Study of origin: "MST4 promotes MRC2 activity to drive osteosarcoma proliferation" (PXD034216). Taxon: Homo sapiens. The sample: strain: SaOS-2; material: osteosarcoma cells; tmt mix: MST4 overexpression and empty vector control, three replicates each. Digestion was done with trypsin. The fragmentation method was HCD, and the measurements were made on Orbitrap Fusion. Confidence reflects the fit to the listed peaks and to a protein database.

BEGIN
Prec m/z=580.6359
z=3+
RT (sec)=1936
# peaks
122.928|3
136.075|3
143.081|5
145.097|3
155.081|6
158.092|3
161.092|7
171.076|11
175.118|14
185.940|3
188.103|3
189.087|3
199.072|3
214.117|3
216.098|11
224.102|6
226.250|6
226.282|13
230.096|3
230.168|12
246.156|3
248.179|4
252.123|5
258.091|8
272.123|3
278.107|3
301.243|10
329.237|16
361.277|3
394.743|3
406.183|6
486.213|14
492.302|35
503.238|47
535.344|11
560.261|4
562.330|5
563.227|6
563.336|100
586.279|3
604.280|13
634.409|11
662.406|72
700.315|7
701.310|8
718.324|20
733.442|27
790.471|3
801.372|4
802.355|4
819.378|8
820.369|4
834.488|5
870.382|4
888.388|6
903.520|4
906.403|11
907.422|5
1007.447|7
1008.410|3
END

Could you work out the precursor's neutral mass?
First m/z − 1.00728, then × 3: 1738.886 Da.

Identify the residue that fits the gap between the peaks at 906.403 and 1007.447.
The residue matching the gap of 101.044 is threonine (T), residue mass 101.048.

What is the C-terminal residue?
Arginine [R].

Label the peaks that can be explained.
175.118 = y1 +R, 246.156 = y2 +A, 406.183 = y3 +C(+57.02), 503.238 = y4 +P, 252.123 = y4^2, 604.280 = y5 +T, 718.324 = y6 +N, 819.378 = y7 +T, 906.403 = y8 +S, 1007.447 = y9 +T, 329.237 = b1 +(+229.16)-V, 492.302 = b2 +Y, 563.336 = b3 +A, 662.406 = b4 +V, 733.442 = b5 +A, 834.488 = b6 +T, 158.092 = y1-NH3, 486.213 = y4-NH3, 586.279 = y5-H2O, 700.315 = y6-H2O, 701.310 = y6-NH3, 801.372 = y7-H2O, 802.355 = y7-NH3, 888.388 = y8-H2O, 903.520 = b7-H2O, 301.243 = a1, 535.344 = a3, 634.409 = a4, 161.092 = int TS-CO, 171.076 = int TS-H2O, 188.103 = int TN-CO, 189.087 = int TS, 216.098 = int TN, 230.096 = int PC(+57.02)-CO, 258.091 = int PC(+57.02), 136.075 = Y immonium, 230.168 = intact tag

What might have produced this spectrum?
(+229.16)-VYAVATSTNTPC(+57.02)AR (confidence 99%)